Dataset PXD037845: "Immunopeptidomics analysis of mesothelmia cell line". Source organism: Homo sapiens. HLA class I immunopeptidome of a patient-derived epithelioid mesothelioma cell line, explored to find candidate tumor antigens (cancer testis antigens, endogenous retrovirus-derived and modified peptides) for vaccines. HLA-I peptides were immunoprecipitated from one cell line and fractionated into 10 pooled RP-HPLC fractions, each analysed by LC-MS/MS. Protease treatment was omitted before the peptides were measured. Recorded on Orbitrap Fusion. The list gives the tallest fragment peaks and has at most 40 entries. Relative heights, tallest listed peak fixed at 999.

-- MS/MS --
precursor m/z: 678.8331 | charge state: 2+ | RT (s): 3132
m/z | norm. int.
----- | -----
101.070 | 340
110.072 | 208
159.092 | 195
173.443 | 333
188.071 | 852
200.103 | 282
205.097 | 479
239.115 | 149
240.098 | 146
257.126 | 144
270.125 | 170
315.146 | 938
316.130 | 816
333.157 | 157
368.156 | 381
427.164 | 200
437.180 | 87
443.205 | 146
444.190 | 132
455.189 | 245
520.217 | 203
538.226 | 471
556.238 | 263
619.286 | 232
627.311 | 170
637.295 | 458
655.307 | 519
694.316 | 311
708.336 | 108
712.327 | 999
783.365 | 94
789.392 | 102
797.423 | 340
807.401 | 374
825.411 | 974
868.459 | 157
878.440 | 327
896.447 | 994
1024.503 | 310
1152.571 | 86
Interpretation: TEHSTVGLAQQW (99%)
Molecular formula: C59H89N17O20
Calculated monoisotopic mass: 1355.6470 Da
Mass error: +3.4 ppm
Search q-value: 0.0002
From protein: Spectrin alpha chain, non-erythrocytic 1 (SPTAN1, Q13813)
Residues: 2283-2294
Protein's organism: Homo sapiens
Neutral mass: 1355.652 Da
Residues the ladder does not order: T1-H3
Fragment ions:
imm Q	101.070
imm H	110.072
imm W	159.092
int. AQ	200.103
y1	205.097
int. QQ	257.126
y2-H2O	315.146
y2-NH3	316.130
y2	333.157
b3	368.156
b4-H2O	437.180
y3-H2O	443.205
y3-NH3	444.190
b4	455.189
b5-H2O	538.226
b5	556.238
a6	627.311
b6-H2O	637.295
b6	655.307
b7-H2O	694.316
b7	712.327
b8-H2O	807.401
b8	825.411
a9	868.459
b9-H2O	878.440
b9	896.447
b10	1024.503
b11	1152.571